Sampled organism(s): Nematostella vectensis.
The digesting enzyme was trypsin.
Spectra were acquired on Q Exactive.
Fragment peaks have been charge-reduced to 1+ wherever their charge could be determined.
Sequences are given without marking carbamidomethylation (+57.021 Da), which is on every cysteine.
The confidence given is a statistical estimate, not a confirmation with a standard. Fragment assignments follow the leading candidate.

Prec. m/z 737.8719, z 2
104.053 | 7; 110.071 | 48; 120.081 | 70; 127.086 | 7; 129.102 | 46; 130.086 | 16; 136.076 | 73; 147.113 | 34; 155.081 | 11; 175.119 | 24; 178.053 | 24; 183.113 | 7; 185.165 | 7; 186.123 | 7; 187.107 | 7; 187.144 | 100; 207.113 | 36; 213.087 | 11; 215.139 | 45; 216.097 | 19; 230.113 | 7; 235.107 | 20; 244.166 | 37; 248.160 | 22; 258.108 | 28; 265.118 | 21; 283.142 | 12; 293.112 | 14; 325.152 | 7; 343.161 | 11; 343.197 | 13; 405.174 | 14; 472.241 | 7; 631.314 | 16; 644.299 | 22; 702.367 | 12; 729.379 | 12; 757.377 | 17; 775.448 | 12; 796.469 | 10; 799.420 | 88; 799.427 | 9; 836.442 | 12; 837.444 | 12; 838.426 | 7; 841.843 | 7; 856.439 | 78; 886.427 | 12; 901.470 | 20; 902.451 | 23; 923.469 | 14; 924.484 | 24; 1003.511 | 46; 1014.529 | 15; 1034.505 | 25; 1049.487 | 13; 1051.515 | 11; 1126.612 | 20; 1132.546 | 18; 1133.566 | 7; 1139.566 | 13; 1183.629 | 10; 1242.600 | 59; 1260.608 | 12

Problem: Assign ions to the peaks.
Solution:
147.113,y(1) +K
248.160,y(2) +T
702.367,y(6)
799.420,y(7) +P
856.439,y(8) +G
1003.511,y(9) +F
1132.546,y(10) +E
1260.608,y(11) +Q
215.139,b(2) +TI
343.197,b(3) +Q
472.241,b(4) +E
129.102,y(1)-H2O
130.086,y(1)-NH3
838.426,y(8)-H2O
1242.600,y(11)-H2O
187.144,a(2)
127.086,GP-CO internal
155.081,GP internal
230.113,QE-CO internal
258.108,QE internal
405.174,QEF internal
120.081,imm(F)

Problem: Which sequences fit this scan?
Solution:
- TIQEFGPPLEDTK - confident, 99%

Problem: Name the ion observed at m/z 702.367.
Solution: The identity of the m/z 702.367 peak is y(6): the last 6 residues (PLEDTK), charge 1+.

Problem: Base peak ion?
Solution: m/z 187.144 is a(2): the first 2 residues (TI), charge 1+, minus CO.

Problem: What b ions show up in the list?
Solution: b2, b3 and b4.

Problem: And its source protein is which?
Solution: L antigen family member 3 (NEMVEDRAFT_v1g159738, A7RKC2), residues 81 to 93.